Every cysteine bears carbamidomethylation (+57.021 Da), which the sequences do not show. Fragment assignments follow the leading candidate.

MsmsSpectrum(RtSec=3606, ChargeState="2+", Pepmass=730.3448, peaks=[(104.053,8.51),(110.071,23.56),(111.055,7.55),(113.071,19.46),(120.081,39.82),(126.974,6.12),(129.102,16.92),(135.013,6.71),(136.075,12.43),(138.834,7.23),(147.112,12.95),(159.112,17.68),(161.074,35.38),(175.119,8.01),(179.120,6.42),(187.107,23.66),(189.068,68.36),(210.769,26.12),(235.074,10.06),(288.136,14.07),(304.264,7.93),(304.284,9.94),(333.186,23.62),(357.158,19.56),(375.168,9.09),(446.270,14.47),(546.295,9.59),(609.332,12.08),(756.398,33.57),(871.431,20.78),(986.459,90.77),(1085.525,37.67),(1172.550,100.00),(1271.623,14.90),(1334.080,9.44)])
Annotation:
1172.55 → y10
986.46 → y8
189.07 → b2
120.08 → imm F
1085.53 → y9
161.07 → a2
756.40 → y6
187.11 → int VS
333.19 → y3
871.43 → y7
357.16 → b4-H2O
159.11 → int VS-CO
1271.62 → y11
446.27 → y4
288.14 → b3
136.08 → imm Y
609.33 → y5
375.17 → b4
104.05 → imm M
175.12 → y1
First choice: GMVSVDDFYIGTR [99%]
Modified residues: none | Calculated mass: 1458.6813 Da | Mass error: -4.3 ppm | Backbone bonds with an ion: 10 of 12 | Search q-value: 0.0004 | Protein: dihydropyrimidinase (LOC116307765, A0A6P8JAU8) | Measured neutral mass: 1458.675 Da | Peptide ends: one end was not made by the enzyme

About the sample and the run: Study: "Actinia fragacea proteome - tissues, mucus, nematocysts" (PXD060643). The sample under study is from Actinia fragacea. Sample details: extract: SDT buffer protein extract, trypsin digest. Proteolysis: trypsin. Spectrometer: Q Exactive HF.